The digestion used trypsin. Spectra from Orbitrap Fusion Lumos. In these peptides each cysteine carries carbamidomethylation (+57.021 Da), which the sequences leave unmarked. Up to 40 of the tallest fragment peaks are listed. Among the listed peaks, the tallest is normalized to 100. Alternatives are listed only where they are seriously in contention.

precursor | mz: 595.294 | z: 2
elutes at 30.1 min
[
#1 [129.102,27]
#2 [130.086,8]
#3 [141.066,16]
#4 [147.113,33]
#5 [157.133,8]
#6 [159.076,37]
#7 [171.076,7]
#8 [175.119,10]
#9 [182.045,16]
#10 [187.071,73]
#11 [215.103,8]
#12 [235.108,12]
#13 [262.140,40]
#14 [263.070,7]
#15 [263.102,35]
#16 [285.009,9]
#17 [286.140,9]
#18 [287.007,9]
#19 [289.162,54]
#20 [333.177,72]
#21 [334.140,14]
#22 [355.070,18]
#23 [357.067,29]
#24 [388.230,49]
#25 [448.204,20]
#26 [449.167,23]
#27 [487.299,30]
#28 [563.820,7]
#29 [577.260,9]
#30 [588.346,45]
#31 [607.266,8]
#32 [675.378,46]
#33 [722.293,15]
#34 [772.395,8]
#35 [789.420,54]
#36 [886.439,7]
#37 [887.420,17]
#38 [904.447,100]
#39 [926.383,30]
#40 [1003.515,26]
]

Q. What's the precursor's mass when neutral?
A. 1188.573 Da, which is the difference m/z − 1.00728 multiplied by 2.

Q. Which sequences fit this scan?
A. GEVDNSTVVGGR [confident, 99%]

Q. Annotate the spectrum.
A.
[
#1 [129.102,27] [none]
#2 [130.086,8] [none]
#3 [141.066,16] [none]
#4 [147.113,33] [none]
#5 [157.133,8] [none]
#6 [159.076,37] [a2]
#7 [171.076,7] [none]
#8 [175.119,10] [y1]
#9 [182.045,16] [none]
#10 [187.071,73] [b2]
#11 [215.103,8] [internal VD]
#12 [235.108,12] [none]
#13 [262.140,40] [none]
#14 [263.070,7] [none]
#15 [263.102,35] [none]
#16 [285.009,9] [none]
#17 [286.140,9] [b3]
#18 [287.007,9] [none]
#19 [289.162,54] [y3]
#20 [333.177,72] [none]
#21 [334.140,14] [none]
#22 [355.070,18] [none]
#23 [357.067,29] [none]
#24 [388.230,49] [y4]
#25 [448.204,20] [none]
#26 [449.167,23] [none]
#27 [487.299,30] [y5]
#28 [563.820,7] [none]
#29 [577.260,9] [none]
#30 [588.346,45] [y6]
#31 [607.266,8] [none]
#32 [675.378,46] [y7]
#33 [722.293,15] [none]
#34 [772.395,8] [y8-17]
#35 [789.420,54] [y8]
#36 [886.439,7] [y9-18]
#37 [887.420,17] [y9-17]
#38 [904.447,100] [y9]
#39 [926.383,30] [none]
#40 [1003.515,26] [y10]
]